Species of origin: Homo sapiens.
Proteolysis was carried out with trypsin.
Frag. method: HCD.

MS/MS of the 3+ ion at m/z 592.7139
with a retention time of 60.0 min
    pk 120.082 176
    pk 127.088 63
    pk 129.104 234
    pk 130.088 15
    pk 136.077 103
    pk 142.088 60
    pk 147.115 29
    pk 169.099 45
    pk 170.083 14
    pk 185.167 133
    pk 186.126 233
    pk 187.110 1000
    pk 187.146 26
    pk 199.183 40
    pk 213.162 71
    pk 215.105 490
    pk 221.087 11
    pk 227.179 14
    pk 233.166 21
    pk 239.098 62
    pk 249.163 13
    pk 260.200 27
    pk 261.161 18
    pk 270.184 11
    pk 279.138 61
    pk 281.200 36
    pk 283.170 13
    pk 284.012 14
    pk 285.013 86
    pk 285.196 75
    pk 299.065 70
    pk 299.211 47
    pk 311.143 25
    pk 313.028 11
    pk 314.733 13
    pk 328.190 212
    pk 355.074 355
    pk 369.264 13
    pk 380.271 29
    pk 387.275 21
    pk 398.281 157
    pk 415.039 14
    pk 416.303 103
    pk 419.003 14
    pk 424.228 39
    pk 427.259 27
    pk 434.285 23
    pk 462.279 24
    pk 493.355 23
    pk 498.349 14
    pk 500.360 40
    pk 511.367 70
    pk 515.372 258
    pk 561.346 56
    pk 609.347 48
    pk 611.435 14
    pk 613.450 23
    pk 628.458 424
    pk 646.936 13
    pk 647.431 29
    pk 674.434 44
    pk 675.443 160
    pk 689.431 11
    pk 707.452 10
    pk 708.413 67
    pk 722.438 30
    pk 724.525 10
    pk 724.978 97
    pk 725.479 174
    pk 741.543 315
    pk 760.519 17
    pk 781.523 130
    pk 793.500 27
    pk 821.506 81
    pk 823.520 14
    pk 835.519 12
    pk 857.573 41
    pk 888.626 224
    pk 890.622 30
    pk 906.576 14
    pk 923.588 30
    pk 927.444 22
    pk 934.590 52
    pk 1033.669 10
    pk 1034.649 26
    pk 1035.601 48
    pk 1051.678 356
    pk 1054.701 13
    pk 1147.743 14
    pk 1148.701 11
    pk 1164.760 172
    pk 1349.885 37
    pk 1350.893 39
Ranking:
  DVIVGKIYFLLVRIK (prob. 99%)
Modifications: none | Chemical formula: C87H146N20O19 | Precursor error: +7.1 ppm | Observed mass: 1775.120 Da | Residues whose order the peaks leave open: D1-V2, Y8-F9
Peak identities: 120.082 = imm. F; 129.104 = y1-18; 130.088 = y1-17; 136.077 = imm. Y; 147.115 = y1; 185.167 = VI-28 internal; 186.126 = GK internal; 187.110 = a2; 199.183 = LL-28 internal; 213.162 = VI internal; 215.105 = b2; 227.179 = LL internal; 233.166 = FL-28 internal; 260.200 = y2; 261.161 = FL internal; 270.184 = IVG internal; 285.196 = VGK internal; 299.211 = GKI internal; 311.143 = YF internal; 314.733 = y5^2; 328.190 = b3; 369.264 = LVR internal; 398.281 = IVGK internal; 416.303 = y3; 424.228 = IYF internal; 427.259 = b4; 462.279 = GKIY internal; 498.349 = y4-17; 515.372 = y4; 611.435 = y5-17; 628.458 = y5; 646.936 = y10^2; 675.443 = y11^2; 707.452 = b7-18; 724.978 = y12^2; 741.543 = y6; 781.523 = y13^2; 1034.649 = y8-17; 1035.601 = b9; 1051.678 = y8; 1147.743 = y9-17; 1164.760 = y9; 1349.885 = y11; 1350.893 = y11 isotope